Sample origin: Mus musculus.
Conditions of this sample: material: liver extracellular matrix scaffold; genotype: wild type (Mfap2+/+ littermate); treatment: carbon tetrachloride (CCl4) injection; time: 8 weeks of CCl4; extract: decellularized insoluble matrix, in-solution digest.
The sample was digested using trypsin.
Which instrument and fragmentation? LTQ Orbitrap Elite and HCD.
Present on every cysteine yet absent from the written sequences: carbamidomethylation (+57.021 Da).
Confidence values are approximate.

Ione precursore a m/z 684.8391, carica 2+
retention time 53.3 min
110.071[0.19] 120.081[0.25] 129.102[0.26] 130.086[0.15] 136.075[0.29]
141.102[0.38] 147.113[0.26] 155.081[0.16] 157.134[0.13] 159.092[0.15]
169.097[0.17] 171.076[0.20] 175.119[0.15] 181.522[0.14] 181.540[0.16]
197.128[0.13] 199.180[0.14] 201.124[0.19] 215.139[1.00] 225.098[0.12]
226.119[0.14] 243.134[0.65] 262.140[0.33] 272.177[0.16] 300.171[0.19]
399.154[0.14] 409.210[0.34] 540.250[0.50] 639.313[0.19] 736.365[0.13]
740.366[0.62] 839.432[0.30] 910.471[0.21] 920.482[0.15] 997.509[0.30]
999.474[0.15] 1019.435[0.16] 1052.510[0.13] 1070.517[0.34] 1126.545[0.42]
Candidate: LEESAVTVMFDK
Reliability: 99%
Monoisotopic mass: 1367.6643 Da
Error: -0.5 ppm
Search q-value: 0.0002
Protein's organism: Mus musculus
Residues the ladder does not order: L1-E2
Labelled peaks: 147.11 is y1+, 262.14 is y2+, 409.21 is y3+, 540.25 is y4+, 639.31 is y5+, 740.37 is y6+, 839.43 is y7+, 910.47 is y8+, 997.51 is y9+, 1126.55 is y10+, 243.13 is b2+, 129.10 is y1-H2O+, 130.09 is y1-NH3+, 215.14 is a2+, 201.12 is internal VT, 120.08 is Imm-F